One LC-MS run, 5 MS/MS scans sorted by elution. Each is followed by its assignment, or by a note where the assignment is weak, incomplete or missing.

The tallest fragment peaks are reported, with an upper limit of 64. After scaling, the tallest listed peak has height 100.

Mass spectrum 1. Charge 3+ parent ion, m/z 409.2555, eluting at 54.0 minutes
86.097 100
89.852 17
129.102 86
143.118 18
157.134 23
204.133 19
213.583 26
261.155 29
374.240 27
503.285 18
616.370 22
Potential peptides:
* ALKPVTLELGGK (prob. 90%)
Annotation:
86.097 100 L/I immonium
89.852 17 none
129.102 86 y1-H2O
143.118 18 none
157.134 23 a2
204.133 19 y2
213.583 26 none
261.155 29 y3
374.240 27 y4
503.285 18 y5
616.370 22 y6

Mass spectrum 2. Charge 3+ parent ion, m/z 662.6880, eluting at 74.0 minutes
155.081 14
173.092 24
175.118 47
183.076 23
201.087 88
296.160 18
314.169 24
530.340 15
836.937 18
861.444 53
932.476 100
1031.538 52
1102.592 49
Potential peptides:
* EALLEEAKAVADESNIKR (prob. 90%)
Annotation:
155.081 14 none
173.092 24 a2
175.118 47 y1
183.076 23 b2-H2O
201.087 88 b2
296.160 18 b3-H2O
314.169 24 b3
530.340 15 y4
836.937 18 y15 2+
861.444 53 y7
932.476 100 y8
1031.538 52 y9
1102.592 49 y10

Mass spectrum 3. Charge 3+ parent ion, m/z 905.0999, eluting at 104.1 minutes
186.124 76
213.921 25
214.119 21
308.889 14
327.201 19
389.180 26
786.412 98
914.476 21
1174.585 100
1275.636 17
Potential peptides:
* NVLENPSWYTAYTPYQPEISQGR (prob. 90%)
Annotation:
186.124 76 a2
213.921 25 none
214.119 21 b2
308.889 14 none
327.201 19 b3
389.180 26 internal PYQ
786.412 98 y7
914.476 21 y8
1174.585 100 y10
1275.636 17 y11

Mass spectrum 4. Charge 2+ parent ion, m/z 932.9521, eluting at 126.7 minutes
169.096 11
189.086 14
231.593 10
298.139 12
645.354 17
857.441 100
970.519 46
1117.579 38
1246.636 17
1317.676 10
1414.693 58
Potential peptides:
* STFDPAEFLPDDLLER (prob. 99%)
Annotation:
169.096 11 internal PA
189.086 14 b2
231.593 10 none
298.139 12 internal PAE
645.354 17 y5
857.441 100 y7
970.519 46 y8
1117.579 38 y9
1246.636 17 y10
1317.676 10 y11
1414.693 58 y12

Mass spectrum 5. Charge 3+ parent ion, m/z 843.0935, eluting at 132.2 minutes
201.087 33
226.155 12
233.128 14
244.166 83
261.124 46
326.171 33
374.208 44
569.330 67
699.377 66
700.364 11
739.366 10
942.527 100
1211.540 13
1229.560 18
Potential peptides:
* AEAEGVTVDDIEWAVPYLPIDPK (prob. 60%)
Annotation:
201.087 33 b2
226.155 12 y2-H2O
233.128 14 internal PY-CO
244.166 83 y2
261.124 46 internal PY
326.171 33 internal PID
374.208 44 internal PYL
569.330 67 y5
699.377 66 none
700.364 11 none
739.366 10 b8-H2O
942.527 100 y8
1211.540 13 b12-H2O
1229.560 18 b12

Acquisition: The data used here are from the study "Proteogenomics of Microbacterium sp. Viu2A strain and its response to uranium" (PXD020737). Biological source: Microbacterium sp. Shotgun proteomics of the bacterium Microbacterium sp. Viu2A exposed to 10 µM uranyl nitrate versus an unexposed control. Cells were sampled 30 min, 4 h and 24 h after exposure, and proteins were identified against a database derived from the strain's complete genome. Sample conditions: strain: Viu2A. Proteins were subjected to digestion with trypsin. The measurements were made on Q Exactive HF.